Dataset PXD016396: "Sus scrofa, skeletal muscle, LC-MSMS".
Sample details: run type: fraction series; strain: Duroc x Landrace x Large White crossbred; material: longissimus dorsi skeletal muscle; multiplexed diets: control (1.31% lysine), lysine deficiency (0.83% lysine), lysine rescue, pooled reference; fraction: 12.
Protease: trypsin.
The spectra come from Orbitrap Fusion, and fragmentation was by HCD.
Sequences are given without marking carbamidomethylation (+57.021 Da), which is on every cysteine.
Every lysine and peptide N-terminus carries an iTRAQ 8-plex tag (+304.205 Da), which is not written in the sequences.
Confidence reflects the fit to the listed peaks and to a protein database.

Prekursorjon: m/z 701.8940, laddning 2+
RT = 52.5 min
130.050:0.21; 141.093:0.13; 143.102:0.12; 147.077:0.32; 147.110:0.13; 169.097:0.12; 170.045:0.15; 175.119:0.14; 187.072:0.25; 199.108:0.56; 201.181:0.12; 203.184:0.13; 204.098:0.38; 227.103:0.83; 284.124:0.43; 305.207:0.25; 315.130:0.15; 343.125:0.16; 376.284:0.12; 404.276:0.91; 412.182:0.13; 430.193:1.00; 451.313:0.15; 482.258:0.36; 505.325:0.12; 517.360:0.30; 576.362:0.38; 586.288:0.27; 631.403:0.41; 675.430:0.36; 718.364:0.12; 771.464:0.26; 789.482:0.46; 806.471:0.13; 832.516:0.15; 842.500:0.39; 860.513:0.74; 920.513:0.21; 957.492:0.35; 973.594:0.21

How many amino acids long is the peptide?
Number of residues: 11.

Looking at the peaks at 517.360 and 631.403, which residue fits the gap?
The gap comes to 114.043. The residue that fits is asparagine (N), residue mass 114.043.

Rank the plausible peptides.
VLNASAIPEGQ (high, 99%)

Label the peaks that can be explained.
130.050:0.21 y1-NH3; 141.093:0.13 unknown; 143.102:0.12 unknown; 147.077:0.32 y1; 147.110:0.13 unknown; 169.097:0.12 unknown; 170.045:0.15 unknown; 175.119:0.14 unknown; 187.072:0.25 y2-NH3; 199.108:0.56 internal PE-CO; 201.181:0.12 unknown; 203.184:0.13 unknown; 204.098:0.38 y2; 227.103:0.83 internal PE; 284.124:0.43 internal PEG; 305.207:0.25 unknown; 315.130:0.15 y3-H2O; 343.125:0.16 unknown; 376.284:0.12 a1; 404.276:0.91 b1; 412.182:0.13 y4-H2O; 430.193:1.00 y4; 451.313:0.15 unknown; 482.258:0.36 unknown; 505.325:0.12 unknown; 517.360:0.30 b2; 576.362:0.38 unknown; 586.288:0.27 unknown; 631.403:0.41 b3; 675.430:0.36 unknown; 718.364:0.12 unknown; 771.464:0.26 b5-H2O; 789.482:0.46 b5; 806.471:0.13 unknown; 832.516:0.15 a6; 842.500:0.39 b6-H2O; 860.513:0.74 b6; 920.513:0.21 unknown; 957.492:0.35 unknown; 973.594:0.21 b7

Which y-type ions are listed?
y1, y2 and y4.